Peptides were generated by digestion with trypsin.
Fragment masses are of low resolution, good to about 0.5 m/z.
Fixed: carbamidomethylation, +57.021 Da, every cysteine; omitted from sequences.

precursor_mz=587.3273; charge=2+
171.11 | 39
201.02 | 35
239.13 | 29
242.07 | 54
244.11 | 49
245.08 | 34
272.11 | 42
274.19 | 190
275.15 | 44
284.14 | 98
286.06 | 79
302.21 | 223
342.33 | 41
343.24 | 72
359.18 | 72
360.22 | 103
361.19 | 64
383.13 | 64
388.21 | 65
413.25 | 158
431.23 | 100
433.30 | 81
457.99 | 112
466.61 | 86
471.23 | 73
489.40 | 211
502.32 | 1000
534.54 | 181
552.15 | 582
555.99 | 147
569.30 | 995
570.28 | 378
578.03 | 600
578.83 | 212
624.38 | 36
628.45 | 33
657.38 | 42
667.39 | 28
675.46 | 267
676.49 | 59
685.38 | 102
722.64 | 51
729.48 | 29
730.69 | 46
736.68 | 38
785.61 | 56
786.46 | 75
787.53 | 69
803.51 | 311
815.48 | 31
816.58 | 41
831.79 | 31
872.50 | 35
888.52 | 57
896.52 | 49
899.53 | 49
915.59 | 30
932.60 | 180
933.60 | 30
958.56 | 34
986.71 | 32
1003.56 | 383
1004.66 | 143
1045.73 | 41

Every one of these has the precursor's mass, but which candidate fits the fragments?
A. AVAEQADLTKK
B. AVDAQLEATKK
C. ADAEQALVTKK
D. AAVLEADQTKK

A.

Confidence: 0.99
Labelled peaks:
y(4) 489.40
y(6) +AD 675.46
y(7) +Q 803.51
y(8) +E 932.60
y(9) +A 1003.56
y(9)++ 502.32
y(10)++ +V 552.15
b(2) +AV 171.11
b(3) +A 242.07
b(7) 685.38
b(9) +LT 899.53
y(7)-NH3 786.46
y(8)-NH3 915.59
y(8)-H2O++ 457.99
b(7)-H2O 667.39
a(4) 343.24
precursor-H2O++ 578.03
y(6) 13C 676.49
y(8) 13C 933.60
y(9) 13C 1004.66